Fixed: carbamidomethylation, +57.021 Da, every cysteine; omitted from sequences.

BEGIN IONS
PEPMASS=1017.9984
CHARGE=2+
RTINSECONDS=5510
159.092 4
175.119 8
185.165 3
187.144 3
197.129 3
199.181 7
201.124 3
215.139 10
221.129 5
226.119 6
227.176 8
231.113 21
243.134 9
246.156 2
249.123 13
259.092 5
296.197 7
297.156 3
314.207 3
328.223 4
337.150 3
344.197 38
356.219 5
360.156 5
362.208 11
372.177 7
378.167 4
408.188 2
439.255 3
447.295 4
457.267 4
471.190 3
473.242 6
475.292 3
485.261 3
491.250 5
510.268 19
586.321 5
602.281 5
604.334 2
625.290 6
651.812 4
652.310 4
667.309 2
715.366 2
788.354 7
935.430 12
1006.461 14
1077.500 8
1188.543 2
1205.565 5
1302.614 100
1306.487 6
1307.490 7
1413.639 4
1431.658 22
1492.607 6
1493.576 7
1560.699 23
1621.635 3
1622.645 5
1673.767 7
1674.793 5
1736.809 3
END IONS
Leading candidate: FTLLEEPQAAFYDYTAR
Est. probability: 99%
PTMs: none
Calculated monoisotopic mass: 2033.9735 Da
Explained intensity: 81%
Backbone bonds with an ion: 14 of 16
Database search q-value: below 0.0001
From protein: Heat shock protein 70 family protein (MXAN_5323, Q1D1K0)
Location: 183-199
Taxon: Myxococcus xanthus
Residues the ladder does not order: F1-T2, Y14-T15
Assigned peaks: 175.119 = y1; 187.144 = internal TL-CO; 197.129 = internal TL-H2O; 199.181 = internal LL-CO; 215.139 = internal TL; 221.129 = a2; 226.119 = internal PQ; 227.176 = internal LL; 231.113 = b2-H2O; 243.134 = internal LE; 246.156 = y2; 249.123 = b2; 259.092 = internal EE; 297.156 = internal PQA; 328.223 = internal TLL; 344.197 = b3-H2O; 356.219 = internal LLE; 362.208 = b3; 372.177 = internal LEE; 447.295 = a4; 457.267 = internal TLLE; 475.292 = b4; 485.261 = internal LLEE; 510.268 = y4; 586.321 = b5-H2O; 604.334 = b5; 625.290 = y5; 651.812 = y11++; 652.310 = y11++ isotope; 715.366 = b6-H2O; 788.354 = y6; 935.430 = y7; 1006.461 = y8; 1077.500 = y9; 1188.543 = y10-NH3; 1205.565 = y10; 1302.614 = y11; 1413.639 = y12-H2O; 1431.658 = y12; 1560.699 = y13; 1673.767 = y14

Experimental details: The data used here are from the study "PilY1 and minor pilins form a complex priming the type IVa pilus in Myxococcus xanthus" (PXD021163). The sample was obtained from Myxococcus xanthus DK 1622. Conditions of this sample: strain: DK1622 derivative. Digestion of the proteins employed trypsin. Mass spectrometer: Q Exactive.